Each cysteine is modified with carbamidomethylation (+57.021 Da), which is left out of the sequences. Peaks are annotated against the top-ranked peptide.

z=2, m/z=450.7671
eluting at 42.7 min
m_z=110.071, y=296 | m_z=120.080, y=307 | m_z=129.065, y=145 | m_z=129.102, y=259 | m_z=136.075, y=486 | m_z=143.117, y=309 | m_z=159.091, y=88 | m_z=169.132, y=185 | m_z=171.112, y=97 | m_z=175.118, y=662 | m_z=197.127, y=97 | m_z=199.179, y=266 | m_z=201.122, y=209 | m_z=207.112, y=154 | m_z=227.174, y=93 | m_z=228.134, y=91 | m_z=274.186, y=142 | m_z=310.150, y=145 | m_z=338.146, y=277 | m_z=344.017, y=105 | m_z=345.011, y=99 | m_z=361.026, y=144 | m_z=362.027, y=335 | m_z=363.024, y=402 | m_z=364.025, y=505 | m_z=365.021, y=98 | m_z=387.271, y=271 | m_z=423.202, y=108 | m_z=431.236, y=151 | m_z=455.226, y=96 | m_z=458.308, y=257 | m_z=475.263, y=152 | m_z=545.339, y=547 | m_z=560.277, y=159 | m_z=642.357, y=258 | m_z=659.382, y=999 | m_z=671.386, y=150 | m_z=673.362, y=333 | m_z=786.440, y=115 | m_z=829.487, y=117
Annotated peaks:
  129.07 b2
  175.12 y1
  274.19 y2
  387.27 y3
  458.31 y4
  545.34 y5
  642.36 y6-NH3
  659.38 y6
  829.49 y8
Top candidate: AGLNSAIVR (0.99)
Modifications: none; Elemental formula: C38H69N13O12; Share of listed intensity explained: 35%; Bond coverage: 8 of 8; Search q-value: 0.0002; Precursor neutral mass: 899.520 Da; Order not fixed by the main ion series: none

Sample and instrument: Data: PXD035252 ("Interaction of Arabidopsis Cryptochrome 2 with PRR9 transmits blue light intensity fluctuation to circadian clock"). The sample was obtained from Arabidopsis thaliana. Recorded for this sample: genotype: PRR9:PRR9-GFP transgenic; material: seedlings; treatment: blue light 40 µmol m-2 s-1; time: 5 h blue light from ZT0 (ZT5); medium: MS medium with 3% sucrose; extract: GFP-Trap immunoprecipitation of PRR9-GFP, on-bead trypsin digest. Enzymatic digestion was performed using trypsin. The spectra come from Orbitrap Fusion Lumos, and fragmentation was by HCD.